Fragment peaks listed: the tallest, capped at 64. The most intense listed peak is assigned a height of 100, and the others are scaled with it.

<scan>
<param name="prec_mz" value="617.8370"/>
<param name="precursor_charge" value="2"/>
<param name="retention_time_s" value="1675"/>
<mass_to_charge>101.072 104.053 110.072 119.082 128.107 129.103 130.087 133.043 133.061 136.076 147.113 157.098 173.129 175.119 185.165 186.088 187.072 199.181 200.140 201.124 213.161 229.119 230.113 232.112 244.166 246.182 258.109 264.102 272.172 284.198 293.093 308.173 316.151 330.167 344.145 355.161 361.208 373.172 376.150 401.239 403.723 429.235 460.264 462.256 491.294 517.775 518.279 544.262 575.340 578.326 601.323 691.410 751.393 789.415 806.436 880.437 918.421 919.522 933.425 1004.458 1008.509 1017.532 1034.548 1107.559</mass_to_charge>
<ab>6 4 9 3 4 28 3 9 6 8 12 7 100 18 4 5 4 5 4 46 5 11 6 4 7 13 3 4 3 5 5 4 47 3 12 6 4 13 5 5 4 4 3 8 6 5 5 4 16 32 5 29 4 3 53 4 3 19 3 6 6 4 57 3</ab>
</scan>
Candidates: {"SIDIDISTSKR": "very strong"}
Matched intensity: 63%
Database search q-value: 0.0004
Protein match: Major antigen-like (LOC116302485, A0A6P8ILG1)
Protein positions: 2041-2051
Peptide ends: one end was not made by the enzyme
Order not fixed by the main ion series: S1-I2, T8-K10
Fragment ions: {"a2": 173.129, "y1": 175.119, "b2": 201.124, "internal ID": 229.119, "b3": 316.151, "internal DID": 344.145, "a4": 401.239, "y7²⁺": 403.723, "b4": 429.235, "y8²⁺": 460.264, "y4": 491.294, "y9²⁺": 517.775, "y9²⁺ iso1": 518.279, "b5": 544.262, "y5": 578.326, "y6": 691.410, "y7-NH3": 789.415, "y7": 806.436, "y8": 919.522, "y9": 1034.548}

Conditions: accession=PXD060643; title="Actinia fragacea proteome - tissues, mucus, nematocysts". The analysed material came from Actinia fragacea. Experimental condition: extract: SDT buffer protein extract, trypsin digest. Enzyme: trypsin. The measurements used Q Exactive HF as the mass spectrometer and HCD for fragmentation.